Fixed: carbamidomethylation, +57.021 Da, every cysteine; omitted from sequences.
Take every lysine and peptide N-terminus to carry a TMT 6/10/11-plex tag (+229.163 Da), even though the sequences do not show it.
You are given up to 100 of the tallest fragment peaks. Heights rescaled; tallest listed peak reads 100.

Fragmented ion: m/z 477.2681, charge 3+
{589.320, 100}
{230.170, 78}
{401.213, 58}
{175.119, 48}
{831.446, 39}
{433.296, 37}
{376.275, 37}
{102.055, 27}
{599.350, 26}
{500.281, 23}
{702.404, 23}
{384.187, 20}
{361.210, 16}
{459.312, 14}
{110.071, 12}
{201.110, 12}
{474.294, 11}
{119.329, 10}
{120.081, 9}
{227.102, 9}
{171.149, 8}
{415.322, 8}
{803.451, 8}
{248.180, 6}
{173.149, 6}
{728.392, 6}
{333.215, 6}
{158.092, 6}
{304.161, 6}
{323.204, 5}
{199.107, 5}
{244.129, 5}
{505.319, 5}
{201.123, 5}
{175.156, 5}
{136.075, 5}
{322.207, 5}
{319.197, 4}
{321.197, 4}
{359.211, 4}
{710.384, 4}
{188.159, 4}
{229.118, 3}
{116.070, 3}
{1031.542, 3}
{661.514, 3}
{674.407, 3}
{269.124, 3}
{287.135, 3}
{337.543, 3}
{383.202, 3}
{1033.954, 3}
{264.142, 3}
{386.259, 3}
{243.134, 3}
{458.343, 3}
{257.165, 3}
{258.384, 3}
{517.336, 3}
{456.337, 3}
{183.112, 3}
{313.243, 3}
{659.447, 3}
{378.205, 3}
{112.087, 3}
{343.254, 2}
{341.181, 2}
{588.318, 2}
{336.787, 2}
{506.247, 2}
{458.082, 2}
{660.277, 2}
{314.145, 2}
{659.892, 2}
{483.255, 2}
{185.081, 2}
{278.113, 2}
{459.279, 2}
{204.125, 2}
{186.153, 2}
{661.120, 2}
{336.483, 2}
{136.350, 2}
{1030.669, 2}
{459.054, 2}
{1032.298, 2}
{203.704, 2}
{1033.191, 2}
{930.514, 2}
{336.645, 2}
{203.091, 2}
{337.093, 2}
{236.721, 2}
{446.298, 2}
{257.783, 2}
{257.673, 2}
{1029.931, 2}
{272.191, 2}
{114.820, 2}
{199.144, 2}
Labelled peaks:
102.06	imm(E)
112.09	imm(R-NH3)
158.09	y1-NH3
171.15	int(VV-CO)
175.12	y1
199.11	int(PE-CO)
199.14	int(VV)
201.11	y3++
201.12	int(LD-CO)
227.10	int(PE)
229.12	int(LD)
230.17	tag ion
243.13	int(LE)
287.14	y2-NH3
304.16	y2
333.22	a1
361.21	b1
383.20	y3-H2O
384.19	y3-NH3
401.21	y3
446.30	a2
474.29	b2
483.26	y4-NH3
500.28	y4
589.32	b3
599.35	y5
674.41	a4
702.40	b4
710.38	y6-H2O
728.39	y6
803.45	a5
831.45	b5
930.51	b6
Call: MLDLEVVPER (very strong)
Modifications: only the fixed ones | Error: -1.7 ppm | Bond coverage: 9 of 9 | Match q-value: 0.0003 | Protein match: Phagosome assembly factor 1 (Phaf1, Q922R1) | Organism: Mus musculus | Observed mass: 1428.782 Da | Order taken from the database: none

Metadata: This one is from Mus musculus. Sample details: material: primary lung fibroblasts; tmt channels: control, hypoosmotic, hyperosmotic, low temperature, high temperature (duplicates) mixed in one run. The protease here was trypsin. The mass spectrometer used was Q Exactive, with HCD as the fragmentation method.